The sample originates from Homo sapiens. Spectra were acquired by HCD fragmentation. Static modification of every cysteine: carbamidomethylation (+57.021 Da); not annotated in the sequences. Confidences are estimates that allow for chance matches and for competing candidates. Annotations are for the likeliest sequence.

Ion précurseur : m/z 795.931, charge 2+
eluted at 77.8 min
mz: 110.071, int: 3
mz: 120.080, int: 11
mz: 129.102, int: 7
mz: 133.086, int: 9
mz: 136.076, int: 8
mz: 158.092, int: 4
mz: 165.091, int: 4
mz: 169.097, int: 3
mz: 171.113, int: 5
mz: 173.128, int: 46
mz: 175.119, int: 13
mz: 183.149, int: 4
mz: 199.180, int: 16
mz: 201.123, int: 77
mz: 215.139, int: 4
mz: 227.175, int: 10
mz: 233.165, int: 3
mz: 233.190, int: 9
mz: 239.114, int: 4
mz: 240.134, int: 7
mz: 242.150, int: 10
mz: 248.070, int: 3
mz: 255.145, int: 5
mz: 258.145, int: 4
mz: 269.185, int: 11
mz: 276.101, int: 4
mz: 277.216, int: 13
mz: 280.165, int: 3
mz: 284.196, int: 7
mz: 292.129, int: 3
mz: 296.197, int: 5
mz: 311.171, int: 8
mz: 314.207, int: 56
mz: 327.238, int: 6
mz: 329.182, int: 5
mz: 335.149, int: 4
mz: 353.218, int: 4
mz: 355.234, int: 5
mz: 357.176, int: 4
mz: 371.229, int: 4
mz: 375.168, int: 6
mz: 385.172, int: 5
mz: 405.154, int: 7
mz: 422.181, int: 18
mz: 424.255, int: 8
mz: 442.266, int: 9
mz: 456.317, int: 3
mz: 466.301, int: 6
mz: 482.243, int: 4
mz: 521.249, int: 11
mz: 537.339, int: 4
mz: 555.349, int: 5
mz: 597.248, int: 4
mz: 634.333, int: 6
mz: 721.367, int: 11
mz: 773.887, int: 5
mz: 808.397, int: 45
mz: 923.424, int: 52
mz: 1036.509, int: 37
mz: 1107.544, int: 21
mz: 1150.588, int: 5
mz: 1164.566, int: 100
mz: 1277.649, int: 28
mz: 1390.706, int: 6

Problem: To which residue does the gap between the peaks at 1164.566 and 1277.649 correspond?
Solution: Difference 113.083, in line with leucine or isoleucine (L/I) (residue mass 113.084).

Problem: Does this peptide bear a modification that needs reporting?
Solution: No.

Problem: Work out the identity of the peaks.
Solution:
y1-NH3 158.09
internal LG 171.11
a2 173.13
y1 175.12
internal LL-CO 199.18
b2 201.12
internal LL 227.18
internal LGA 242.15
internal SC 248.07
internal LLG 284.20
b3-H2O 296.20
b3 314.21
y2 335.15
internal LLGA 355.23
internal GAID 357.18
y3-NH3 405.15
y3 422.18
b5-H2O 466.30
y4 521.25
b6-H2O 537.34
b6 555.35
y5 634.33
y6 721.37
y7 808.40
y8 923.42
y9 1036.51
y10 1107.54
y11 1164.57
y12 1277.65

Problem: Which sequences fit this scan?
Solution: SLLLGAIDSSIVSCR (prob. 99%)

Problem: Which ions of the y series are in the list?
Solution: y1, y2, y3, y4, y5, y6, y7, y8, y9, y10, y11 and y12.

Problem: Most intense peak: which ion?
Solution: For m/z 1164.566, the assignment is y11: the last 11 residues (GAIDSSIVSCR), charge 1+.

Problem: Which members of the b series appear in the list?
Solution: b2, b3 and b6.

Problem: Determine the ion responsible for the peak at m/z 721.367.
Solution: It is y6 at m/z 721.367: the last 6 residues (SIVSCR), charge 1+.